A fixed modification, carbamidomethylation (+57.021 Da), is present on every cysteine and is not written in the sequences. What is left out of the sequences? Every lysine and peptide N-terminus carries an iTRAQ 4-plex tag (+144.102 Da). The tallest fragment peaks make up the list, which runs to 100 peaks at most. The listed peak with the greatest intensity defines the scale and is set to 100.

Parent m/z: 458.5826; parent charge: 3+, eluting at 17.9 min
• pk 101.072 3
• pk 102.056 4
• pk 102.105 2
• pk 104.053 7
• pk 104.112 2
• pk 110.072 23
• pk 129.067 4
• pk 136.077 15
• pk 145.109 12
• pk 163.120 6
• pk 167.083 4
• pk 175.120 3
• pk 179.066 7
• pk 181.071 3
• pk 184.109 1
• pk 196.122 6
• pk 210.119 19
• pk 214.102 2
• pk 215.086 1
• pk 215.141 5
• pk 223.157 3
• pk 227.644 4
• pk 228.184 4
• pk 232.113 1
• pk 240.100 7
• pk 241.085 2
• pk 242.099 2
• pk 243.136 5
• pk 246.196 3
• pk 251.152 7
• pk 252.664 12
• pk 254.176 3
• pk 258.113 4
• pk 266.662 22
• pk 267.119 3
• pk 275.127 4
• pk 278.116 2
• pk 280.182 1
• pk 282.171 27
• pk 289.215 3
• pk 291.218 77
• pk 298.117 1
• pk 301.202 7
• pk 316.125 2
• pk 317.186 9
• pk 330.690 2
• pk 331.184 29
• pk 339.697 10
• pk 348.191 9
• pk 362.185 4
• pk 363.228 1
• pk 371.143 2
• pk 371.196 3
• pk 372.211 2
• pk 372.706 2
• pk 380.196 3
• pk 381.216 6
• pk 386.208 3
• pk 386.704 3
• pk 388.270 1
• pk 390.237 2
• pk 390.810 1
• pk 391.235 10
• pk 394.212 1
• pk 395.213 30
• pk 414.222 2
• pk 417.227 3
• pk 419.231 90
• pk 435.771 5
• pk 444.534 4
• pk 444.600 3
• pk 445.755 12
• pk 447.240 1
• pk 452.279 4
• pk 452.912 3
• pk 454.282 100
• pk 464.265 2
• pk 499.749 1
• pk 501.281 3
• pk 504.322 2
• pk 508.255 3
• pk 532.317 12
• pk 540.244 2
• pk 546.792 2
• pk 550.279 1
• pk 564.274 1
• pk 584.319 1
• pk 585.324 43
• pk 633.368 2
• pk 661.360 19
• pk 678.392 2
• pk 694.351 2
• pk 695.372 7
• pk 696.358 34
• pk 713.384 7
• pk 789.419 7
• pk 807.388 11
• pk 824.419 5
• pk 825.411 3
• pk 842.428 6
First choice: HHLEQMYK - 0.99
Mods: only the fixed ones | Theoretical neutral mass: 1372.7165 Da | Share of listed intensity explained: 77% | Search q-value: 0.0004 | From protein: Transmembrane protein 201 (TMEM201, Q5SNT2) | Taxon: Homo sapiens | Measured neutral mass: 1372.726 Da | Residues the ladder does not order: none
Marked peaks: y_1 (291.218) | y_2 (454.282) | y_2^2 (227.644) | y_3 (585.324) | y_4 (713.384) | y_5 (842.428) | y_7^2 (546.792) | b_1 (282.171) | b_2 (419.231) | b_2^2 (210.119) | b_3 (532.317) | b_3^2 (266.662) | b_4 (661.360) | b_4^2 (331.184) | b_5 (789.419) | b_5^2 (395.213) | y_4-H2O (695.372) | y_4-NH3 (696.358) | y_5-H2O (824.419) | b_5-H2O^2 (386.208) | b_5-NH3^2 (386.704) | a_1 (254.176) | a_2 (391.235) | a_3 (504.322) | a_4 (633.368) | precursor-NH3^3 (452.912) | internal LE-CO (215.141) | internal HL-CO (223.157) | internal EQ-H2O (240.100) | internal LE (243.136) | internal HL (251.152) | internal EQ (258.113) | internal HLE-H2O (362.185) | internal LEQ (371.196) | internal HLE (380.196) | internal HLEQ (508.255) | imm. Q (101.072) | imm. E (102.056) | imm. M (104.053) | imm. H (110.072) | imm. Y (136.077) | whole tag (145.109) | y_5-H2O isotope (825.411)

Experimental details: organism=Homo sapiens. Quantitative proteomics comparing a metastatic clone of the colorectal cancer cell line HCT116 with its non-metastatic parent clone. Samples were iTRAQ 4-plex labelled (metastatic: 116/117. Experimental condition: strain: HCT116; material: cells; health: colorectal cancer; itraq mix: metastatic clone (116, 117) vs non-metastatic parent clone (114, 115). Proteolytic enzyme: trypsin. The spectra were recorded on LTQ Orbitrap Velos.